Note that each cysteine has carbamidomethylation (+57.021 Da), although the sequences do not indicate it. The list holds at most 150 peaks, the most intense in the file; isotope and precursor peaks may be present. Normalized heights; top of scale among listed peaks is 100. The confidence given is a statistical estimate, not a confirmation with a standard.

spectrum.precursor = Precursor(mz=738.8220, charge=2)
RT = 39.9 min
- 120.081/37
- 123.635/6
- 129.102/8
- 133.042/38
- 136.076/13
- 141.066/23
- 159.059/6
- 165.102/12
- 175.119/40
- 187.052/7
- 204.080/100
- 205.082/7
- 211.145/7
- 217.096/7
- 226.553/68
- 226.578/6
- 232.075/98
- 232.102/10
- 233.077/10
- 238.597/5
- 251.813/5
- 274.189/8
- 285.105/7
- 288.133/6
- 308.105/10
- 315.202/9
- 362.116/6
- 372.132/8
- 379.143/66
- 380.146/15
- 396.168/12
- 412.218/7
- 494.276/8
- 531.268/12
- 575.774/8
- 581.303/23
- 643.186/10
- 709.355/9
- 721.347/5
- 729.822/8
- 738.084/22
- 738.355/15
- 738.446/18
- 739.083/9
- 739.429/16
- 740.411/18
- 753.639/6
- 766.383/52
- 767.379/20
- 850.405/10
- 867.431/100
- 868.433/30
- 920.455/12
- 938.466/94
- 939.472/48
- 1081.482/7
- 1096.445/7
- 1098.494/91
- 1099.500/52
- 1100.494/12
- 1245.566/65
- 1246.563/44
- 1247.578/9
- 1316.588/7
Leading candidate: CAFCATGQSGYVR
Confidence: 99%
Alternatives: n/a
Modifications: only the fixed ones
Chemical formula: C61H93N19O20S2
Calculated mass: 1475.6286 Da
Precursor error: +0.6 ppm
Share of listed intensity explained: 74%
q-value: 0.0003
Source protein: Probable dual-specificity RNA methyltransferase RlmN (rlmN, A0ABX5QSQ0)
Residues: 119-131
Protein's organism: Fervidobacterium changbaicum
Observed mass: 1475.629 Da
Annotated peaks: 867.431 (y8), 204.080 (a2), 232.075 (b2), 938.466 (y9), 1098.494 (y10), 379.143 (b3), 1245.566 (y11), 1099.500 (y10 M+1), 766.383 (y7), 939.472 (y9 M+1), 1246.563 (y11 M+1), 175.119 (y1), 133.042 (a1), 120.081 (F immonium), 868.433 (y8 M+1), 581.303 (y5), 767.379 (y7 M+1), 380.146 (b3 M+1), 136.076 (Y immonium), 920.455 (y9-H2O), 1100.494 (y10 M+2), 233.077 (b2 M+1), 850.405 (y8-NH3), 308.105 (FC internal), 709.355 (y6), 494.276 (y4), 274.189 (y2), 729.822 (parent-H2O^2+), 1081.482 (y10-NH3), 205.082 (a2 M+1)

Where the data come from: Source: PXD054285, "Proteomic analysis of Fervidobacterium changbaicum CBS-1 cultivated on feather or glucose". Taxon: Fervidobacterium changbaicum. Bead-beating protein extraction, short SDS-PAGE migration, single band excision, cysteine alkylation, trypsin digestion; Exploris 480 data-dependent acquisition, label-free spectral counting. Sample details: strain: CBS-1; genome: CP026721. Peptides were generated by digestion with trypsin. The mass spectrometer used for acquisition was Orbitrap Exploris 480.